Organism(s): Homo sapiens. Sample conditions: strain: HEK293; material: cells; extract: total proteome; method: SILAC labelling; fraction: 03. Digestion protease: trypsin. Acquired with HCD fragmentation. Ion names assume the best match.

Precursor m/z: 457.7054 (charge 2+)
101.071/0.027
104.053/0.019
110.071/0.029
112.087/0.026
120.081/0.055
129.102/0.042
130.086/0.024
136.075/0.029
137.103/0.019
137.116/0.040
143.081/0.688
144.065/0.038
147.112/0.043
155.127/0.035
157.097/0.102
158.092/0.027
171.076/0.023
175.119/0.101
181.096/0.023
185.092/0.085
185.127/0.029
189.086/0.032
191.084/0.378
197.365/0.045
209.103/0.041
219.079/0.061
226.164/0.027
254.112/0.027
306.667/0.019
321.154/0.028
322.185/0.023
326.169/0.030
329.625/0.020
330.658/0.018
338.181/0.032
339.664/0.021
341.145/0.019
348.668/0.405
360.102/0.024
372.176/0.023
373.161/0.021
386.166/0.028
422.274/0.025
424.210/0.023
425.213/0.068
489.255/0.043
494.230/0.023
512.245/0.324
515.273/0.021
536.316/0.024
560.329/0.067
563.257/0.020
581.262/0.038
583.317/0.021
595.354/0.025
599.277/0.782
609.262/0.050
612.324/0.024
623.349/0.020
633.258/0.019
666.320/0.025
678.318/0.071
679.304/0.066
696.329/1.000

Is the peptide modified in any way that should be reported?
The answer is no.

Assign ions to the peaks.
175.119 (y1 +R) | 338.181 (y2 +Y) | 425.213 (y3 +S) | 512.245 (y4 +S) | 599.277 (y5 +S) | 696.329 (y6 +P) | 348.668 (y6++) | 219.079 (b2 +SM) | 158.092 (y1-NH3) | 321.154 (y2-NH3) | 494.230 (y4-H2O) | 581.262 (y5-H2O) | 678.318 (y6-H2O) | 679.304 (y6-NH3) | 339.664 (y6-H2O++) | 191.084 (a2) | 157.097 (internal-PS-CO) | 185.092 (internal-PS) | 104.053 (immonium M) | 112.087 (immonium R-NH3) | 136.075 (immonium Y)

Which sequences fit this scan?
SMPSSSYR
Confidence: almost certain

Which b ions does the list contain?
b2.

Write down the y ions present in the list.
y1, y2, y3, y4, y5 and y6.

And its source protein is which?
Ubiquitin-like protein 7 (UBL7, Q96S82), residues 211 to 218.